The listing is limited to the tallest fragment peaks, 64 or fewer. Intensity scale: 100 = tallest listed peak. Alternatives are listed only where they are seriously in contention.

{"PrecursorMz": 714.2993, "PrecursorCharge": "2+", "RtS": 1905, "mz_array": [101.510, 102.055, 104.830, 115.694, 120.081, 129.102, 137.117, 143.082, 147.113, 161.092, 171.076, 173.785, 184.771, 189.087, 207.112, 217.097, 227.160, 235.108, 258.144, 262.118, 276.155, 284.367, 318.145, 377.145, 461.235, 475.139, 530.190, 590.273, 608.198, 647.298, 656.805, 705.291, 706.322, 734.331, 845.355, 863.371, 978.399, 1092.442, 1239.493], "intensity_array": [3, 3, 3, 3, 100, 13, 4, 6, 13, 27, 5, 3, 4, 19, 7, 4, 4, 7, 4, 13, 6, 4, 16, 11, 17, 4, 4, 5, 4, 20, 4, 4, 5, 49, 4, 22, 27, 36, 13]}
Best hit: TSFNDESGENAEK (0.99)
Modifications: none | Formula: C57H86N16O27 | Theoretical neutral mass: 1426.5848 Da | Mass error: -0.5 ppm | Bonds covered: 10 of 12 | Taxon: Homo sapiens | Precursor neutral mass: 1426.584 Da
Assignments:
102.055: imm. E
120.081: imm. F
129.102: y1-H2O
147.113: y1
161.092: a2
171.076: b2-H2O
189.087: b2
207.112: int. SF-CO
217.097: int. SF-H2O
235.108: int. SF
258.144: y2-H2O
262.118: int. FN
276.155: y2
318.145: b3-H2O
377.145: int. FND
461.235: y4
590.273: y5
647.298: y6
705.291: precursor-H2O²⁺
734.331: y7
845.355: y8-H2O
863.371: y8
978.399: y9
1092.442: y10

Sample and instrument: Source organism: Homo sapiens. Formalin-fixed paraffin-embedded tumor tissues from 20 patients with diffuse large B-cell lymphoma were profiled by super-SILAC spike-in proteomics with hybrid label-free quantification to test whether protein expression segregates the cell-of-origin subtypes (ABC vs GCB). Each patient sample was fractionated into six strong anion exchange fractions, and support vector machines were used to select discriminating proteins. Sample details: material: formalin-fixed paraffin-embedded tumor tissue; clinical group: diffuse large B-cell lymphoma; mixed: patient tumor and super-SILAC cell line standard; extract: tryptic peptides, strong anion exchange fractionation. Precursors were fragmented using HCD.